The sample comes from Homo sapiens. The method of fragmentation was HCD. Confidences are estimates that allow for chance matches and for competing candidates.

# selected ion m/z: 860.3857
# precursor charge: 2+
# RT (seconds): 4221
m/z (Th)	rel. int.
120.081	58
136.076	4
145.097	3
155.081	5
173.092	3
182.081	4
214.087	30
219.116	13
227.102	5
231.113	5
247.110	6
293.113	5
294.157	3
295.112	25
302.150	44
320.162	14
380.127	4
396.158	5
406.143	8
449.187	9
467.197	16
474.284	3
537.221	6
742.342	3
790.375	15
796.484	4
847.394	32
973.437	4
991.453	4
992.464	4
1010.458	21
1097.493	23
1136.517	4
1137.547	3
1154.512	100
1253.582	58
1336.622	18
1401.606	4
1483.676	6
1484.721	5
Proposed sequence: ATFM(ox)VGSYGPRPEEY
Certainty: 99%
Modifications: oxidation on M4
Matched intensity: 84%
Backbone bonds with an ion: 10 of 14
Measured neutral mass: 1718.757 Da
Stretches of unproven order: A1-T2, P10-R11, P12-E14
Fragment annotation:
120.081 imm. F
136.076 imm. Y
145.097 a2
155.081 b2-H2O
173.092 b2
182.081 y1
219.116 int M(ox)V-CO
227.102 int PE
247.110 int M(ox)V
293.113 y2-H2O
295.112 int FM(ox)
302.150 b3-H2O
320.162 b3
396.158 int TFM(ox)
449.187 b4-H2O
467.197 b4
537.221 y4
790.375 y6
847.394 y7
1010.458 y8
1097.493 y9
1154.512 y10
1253.582 y11
1336.622 y12-CH4SO